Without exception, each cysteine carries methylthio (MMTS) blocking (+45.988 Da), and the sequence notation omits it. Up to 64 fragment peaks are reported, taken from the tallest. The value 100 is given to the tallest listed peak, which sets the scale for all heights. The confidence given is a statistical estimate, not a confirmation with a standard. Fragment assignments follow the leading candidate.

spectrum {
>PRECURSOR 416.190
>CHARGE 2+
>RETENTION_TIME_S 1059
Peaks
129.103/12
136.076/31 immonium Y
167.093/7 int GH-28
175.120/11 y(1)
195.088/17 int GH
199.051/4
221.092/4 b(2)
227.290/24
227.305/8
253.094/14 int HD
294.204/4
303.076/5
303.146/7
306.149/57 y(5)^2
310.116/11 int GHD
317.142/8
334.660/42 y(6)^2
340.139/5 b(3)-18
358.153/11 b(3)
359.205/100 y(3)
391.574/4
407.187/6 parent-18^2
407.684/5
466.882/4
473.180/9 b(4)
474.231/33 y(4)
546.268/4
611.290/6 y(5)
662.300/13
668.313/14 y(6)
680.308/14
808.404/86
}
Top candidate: YGHDPSR (0.98)
PTMs: none
Chemical formula: C35H50N12O12
Matched intensity: 65%
Bond coverage: 5 of 6
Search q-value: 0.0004
Protein match: Oil body-associated protein 2A (OBAP2A, Q941A4)
Position in protein: 59-65
Organism: Arabidopsis thaliana
Observed mass: 830.365 Da
Cleavage: one end was not made by the enzyme

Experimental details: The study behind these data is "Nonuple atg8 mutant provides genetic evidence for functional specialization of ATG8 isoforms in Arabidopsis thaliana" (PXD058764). organism=Arabidopsis thaliana. Sample conditions: strain: Col-0; material: seedlings, 7-day-old; extract: streptavidin pull-down of biotinylated proteins, on-bead trypsin digest. The peptides come from proteins digested with trypsin. Fragmentation: HCD; instrument: Orbitrap Exploris 480.